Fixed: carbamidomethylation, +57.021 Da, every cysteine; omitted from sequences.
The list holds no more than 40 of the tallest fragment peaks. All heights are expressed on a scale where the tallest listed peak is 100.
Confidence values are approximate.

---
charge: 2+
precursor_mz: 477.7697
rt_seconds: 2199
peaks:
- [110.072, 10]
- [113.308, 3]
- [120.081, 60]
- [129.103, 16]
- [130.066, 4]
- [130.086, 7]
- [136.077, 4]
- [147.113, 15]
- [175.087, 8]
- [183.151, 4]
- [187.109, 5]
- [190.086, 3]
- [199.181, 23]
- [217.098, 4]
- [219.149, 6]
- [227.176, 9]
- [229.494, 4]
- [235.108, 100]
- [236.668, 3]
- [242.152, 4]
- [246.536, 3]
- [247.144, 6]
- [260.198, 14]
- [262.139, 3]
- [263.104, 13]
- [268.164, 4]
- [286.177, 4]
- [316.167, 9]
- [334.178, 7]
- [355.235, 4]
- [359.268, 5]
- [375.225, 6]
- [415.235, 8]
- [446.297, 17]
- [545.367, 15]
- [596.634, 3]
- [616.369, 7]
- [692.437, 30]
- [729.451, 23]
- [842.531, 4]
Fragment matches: [(147.113, "y1"), (260.198, "y2"), (359.268, "y3"), (446.297, "y4"), (545.367, "y5"), (692.437, "y6"), (263.104, "b2"), (129.103, "y1-H2O"), (130.086, "y1-NH3"), (235.108, "a2"), (187.109, "VS internal"), (219.149, "FV-CO internal"), (247.144, "FV internal"), (268.164, "VSV-H2O internal"), (286.177, "VSV internal"), (316.167, "FVS-H2O internal"), (334.178, "FVS internal"), (120.081, "imm(F)")]
Likeliest peptide: DFFVSVLK (99%)
Modifications: none; Formula: C47H71N9O12; Calculated mass: 953.5222 Da; Matched intensity: 70%; Precursor neutral mass: 953.525 Da

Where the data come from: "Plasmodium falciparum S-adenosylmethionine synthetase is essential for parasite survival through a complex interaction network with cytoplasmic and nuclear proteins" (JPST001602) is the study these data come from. Experimental condition: organism: Plasmodium falciparum; strain: NF54; extract: streptavidin pull-down of biotinylated proteins; method: nanoLC-MS/MS Orbitrap Exploris 480 DDA positive mode. Digestion protease: trypsin. For these spectra the fragmentation method was HCD.